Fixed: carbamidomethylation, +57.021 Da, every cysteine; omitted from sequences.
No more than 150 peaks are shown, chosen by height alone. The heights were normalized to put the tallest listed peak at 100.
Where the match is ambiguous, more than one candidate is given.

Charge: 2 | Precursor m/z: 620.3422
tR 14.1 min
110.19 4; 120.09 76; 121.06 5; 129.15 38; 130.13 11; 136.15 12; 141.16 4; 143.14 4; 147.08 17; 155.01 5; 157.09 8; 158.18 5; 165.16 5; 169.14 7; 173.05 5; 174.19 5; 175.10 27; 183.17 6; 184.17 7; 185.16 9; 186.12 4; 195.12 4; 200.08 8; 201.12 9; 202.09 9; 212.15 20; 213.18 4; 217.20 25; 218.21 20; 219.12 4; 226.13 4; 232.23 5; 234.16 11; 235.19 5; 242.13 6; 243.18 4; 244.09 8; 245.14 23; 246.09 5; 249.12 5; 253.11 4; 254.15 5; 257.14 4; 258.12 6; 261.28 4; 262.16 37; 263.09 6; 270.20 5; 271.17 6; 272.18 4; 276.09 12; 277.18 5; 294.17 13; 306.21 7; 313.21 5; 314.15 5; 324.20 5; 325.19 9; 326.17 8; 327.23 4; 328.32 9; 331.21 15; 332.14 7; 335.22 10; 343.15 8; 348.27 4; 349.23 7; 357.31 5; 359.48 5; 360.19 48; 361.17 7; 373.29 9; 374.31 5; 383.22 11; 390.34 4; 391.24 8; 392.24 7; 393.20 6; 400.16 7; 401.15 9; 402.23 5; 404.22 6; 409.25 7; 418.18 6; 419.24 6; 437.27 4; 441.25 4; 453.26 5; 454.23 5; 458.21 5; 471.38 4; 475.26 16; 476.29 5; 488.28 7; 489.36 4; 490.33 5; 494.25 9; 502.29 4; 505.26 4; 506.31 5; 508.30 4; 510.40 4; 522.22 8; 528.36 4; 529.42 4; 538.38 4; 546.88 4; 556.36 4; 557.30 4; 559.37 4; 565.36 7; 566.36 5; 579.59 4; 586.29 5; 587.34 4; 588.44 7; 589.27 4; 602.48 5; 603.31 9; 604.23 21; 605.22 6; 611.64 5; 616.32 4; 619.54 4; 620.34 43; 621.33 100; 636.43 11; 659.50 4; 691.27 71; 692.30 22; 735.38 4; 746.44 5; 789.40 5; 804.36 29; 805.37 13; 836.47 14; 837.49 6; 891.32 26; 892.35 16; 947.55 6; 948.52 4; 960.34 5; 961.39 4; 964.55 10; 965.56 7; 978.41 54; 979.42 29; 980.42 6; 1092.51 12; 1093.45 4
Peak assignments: 120.09: a1, 129.15: y1-H2O, 136.15: imm. Y, 147.08: y1, 200.08: y2-H2O, 201.12: y2-NH3, 258.12: b2-H2O, 276.09: b2, 313.21: y3-H2O, 314.15: y3-NH3, 331.21: y3, 404.22: b3, 488.28: b4-NH3, 494.25: y4, 505.26: b4, 565.36: y5, 586.29: b5-H2O, 604.23: b5, 605.22: b5 isotope, 636.43: y6, 735.38: y7, 746.44: b7, 836.47: y8, 837.49: y8 isotope, 891.32: b8-H2O, 892.35: b8-H2O isotope, 947.55: y9-NH3, 948.52: y9-NH3 isotope, 964.55: y9, 965.56: y9 isotope, 1092.51: y10
What it could be: {"M(ox)KQTVAAYIAK": "99%"}
Modifications: oxidation on M1; Mass error: +0.4 ppm; Cleavages seen: 9 of 10; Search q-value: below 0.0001; Protein: Pyruvate dehydrogenase [ubiquinone] (poxB, P07003); Order not shown by the fragments: I9-A10

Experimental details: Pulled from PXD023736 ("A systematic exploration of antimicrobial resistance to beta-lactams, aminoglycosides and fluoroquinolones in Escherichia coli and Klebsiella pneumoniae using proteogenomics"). The biological source of the sample is Escherichia coli. Clinical Escherichia coli and Klebsiella pneumoniae isolates were profiled by whole genome sequencing, broth microdilution susceptibility testing and shotgun proteomics to see which antimicrobial resistance proteins can be detected by LC-MS/MS and explain resistance to beta-lactams, aminoglycosides and fluoroquinolones. Protein abundances, including porins, were compared between resistant and susceptible isolates. Conditions of this sample: material: cell pellet; medium: Mueller-Hinton II broth; time: overnight culture. The digestion used trypsin. MS/MS on Orbitrap Fusion Lumos, fragmentation by HCD. Fragment tolerance: 0.5 m/z.